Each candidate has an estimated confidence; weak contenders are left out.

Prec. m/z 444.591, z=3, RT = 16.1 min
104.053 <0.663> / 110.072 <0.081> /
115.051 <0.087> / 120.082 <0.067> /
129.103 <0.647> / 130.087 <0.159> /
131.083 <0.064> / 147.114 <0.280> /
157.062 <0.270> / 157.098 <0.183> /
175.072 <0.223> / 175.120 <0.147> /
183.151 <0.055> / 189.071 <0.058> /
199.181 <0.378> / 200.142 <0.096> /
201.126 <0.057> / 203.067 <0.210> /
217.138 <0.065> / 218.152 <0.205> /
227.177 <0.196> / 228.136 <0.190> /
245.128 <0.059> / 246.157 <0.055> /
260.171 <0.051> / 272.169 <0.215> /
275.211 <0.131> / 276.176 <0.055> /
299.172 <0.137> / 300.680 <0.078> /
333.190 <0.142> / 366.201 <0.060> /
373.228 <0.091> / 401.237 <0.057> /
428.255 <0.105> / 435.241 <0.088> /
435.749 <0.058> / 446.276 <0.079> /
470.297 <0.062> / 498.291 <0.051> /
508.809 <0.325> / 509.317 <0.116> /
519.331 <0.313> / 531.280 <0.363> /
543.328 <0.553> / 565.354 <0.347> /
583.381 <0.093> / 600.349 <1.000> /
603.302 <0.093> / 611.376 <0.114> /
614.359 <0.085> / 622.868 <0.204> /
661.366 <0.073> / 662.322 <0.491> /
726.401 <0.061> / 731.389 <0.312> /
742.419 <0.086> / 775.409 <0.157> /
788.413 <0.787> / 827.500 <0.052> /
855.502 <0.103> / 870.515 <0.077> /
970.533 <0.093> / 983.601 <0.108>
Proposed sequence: SDIMRPIPFKK - high
Modified residues: none | Calculated mass: 1330.7431 Da | Matched intensity: 33% | Taxon: Acididesulfobacillus acetoxydans | Stretches of unproven order: M4-R5, P6-I7, P8-F9
Marked peaks: 104.053 Imm-M | 129.103 y_1-H2O | 565.354 y_9++ | 508.809 y_8++ | 519.331 y_4 | 147.114 y_1 | 175.072 a_2 | 203.067 b_2 | 622.868 y_10++ | 130.087 y_1-NH3 | 275.211 y_2 | 603.302 b_5 | 373.228 internal-PFK | 614.359 y_10-NH3++ | 120.082 Imm-F | 401.237 internal-IMR | 260.171 y_4++ | 498.291 internal-IMRP
Apparently also in the isolation window: VGMGPLSAR, 2+, precursor 444.24. Ions: 157.098 b_2 | 175.120 y_1 | 246.157 y_2 | 333.190 y_3 | 446.276 y_4 | 543.328 y_5 | 600.349 y_6 | 731.389 y_7 | 788.413 y_8

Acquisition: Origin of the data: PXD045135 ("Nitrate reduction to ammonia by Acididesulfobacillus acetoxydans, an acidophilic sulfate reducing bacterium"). Biological source: Acididesulfobacillus acetoxydans. Proteolysis was carried out with trypsin. Mass spectrometer Orbitrap Exploris 480, fragmentation HCD.